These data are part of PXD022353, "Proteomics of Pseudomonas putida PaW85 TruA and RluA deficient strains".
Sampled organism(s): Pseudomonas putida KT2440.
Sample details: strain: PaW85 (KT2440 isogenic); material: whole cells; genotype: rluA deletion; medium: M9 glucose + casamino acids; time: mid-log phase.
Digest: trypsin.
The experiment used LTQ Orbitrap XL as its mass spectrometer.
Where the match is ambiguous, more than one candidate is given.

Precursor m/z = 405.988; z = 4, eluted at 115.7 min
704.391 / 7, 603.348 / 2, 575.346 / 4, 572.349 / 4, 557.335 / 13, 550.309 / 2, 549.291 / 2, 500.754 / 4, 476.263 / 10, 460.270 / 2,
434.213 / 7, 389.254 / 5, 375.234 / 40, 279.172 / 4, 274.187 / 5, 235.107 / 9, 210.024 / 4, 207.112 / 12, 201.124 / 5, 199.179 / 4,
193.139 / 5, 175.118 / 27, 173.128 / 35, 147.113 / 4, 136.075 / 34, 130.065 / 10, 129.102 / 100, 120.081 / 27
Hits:
1) KLFVDVSKETVTVR	0.99
Elemental formula: C73H125N19O22; Explained intensity: 35%; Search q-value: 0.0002; From protein: Gluconate 2-dehydrogenase flavoprotein subunit (PP_3383, Q88HH5); Residues: 64-77; Organism: Pseudomonas putida; Measured neutral mass: 1619.923 Da
Peak annotations: 175.118 y1, 274.187 y2, 375.234 y3, 575.346 y5, 704.391 y6, 389.254 b3, 603.348 b5, 557.335 y5-H2O, 279.172 y5-H2O 2+, 120.081 immonium F